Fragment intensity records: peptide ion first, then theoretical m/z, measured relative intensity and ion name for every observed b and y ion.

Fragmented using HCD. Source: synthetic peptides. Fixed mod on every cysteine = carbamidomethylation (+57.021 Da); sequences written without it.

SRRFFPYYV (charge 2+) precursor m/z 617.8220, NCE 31
(118.09;38) y1; (281.15;86) y2; (396.22;39) b6++; (477.75;100) b7++; (541.27;28) y4; (559.28;59) b8++; (954.49;25) b7

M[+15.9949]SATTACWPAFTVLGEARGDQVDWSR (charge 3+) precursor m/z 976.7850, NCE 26
(175.12;15) y1; (235.07;20) b2; (306.11;14) b3; (407.16;7) b4; (448.23;13) y3; (579.24;3) b6; (595.29;2) y10++; (688.32;2) y12++;
(739.27;1) b7; (744.86;2) y13++; (790.38;7) y6; (794.40;4) y14++; (844.92;3) y15++; (918.46;2) y16++; (953.97;4) y17++; (1002.50;100) y18++;
(1095.54;24) y19++; (1175.56;38) y20++; (1189.57;2) y10; (1211.07;29) y21++; (1261.60;22) y22++; (1312.12;17) y23++; (1347.64;8) y24++

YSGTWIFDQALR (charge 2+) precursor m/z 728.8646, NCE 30
(175.12;9) y1; (251.10;16) b2; (288.20;4) y2; (308.12;4) b3; (359.24;5) y3; (409.17;9) b4; (487.30;24) y4; (524.78;2) y8++;
(595.25;3) b5; (602.33;23) y5; (647.33;1) y11++; (708.34;2) b6; (749.39;100) y6; (862.48;78) y7; (970.43;1) b8; (1048.56;54) y8;
(1149.61;9) y9; (1206.63;21) y10; (1293.66;11) y11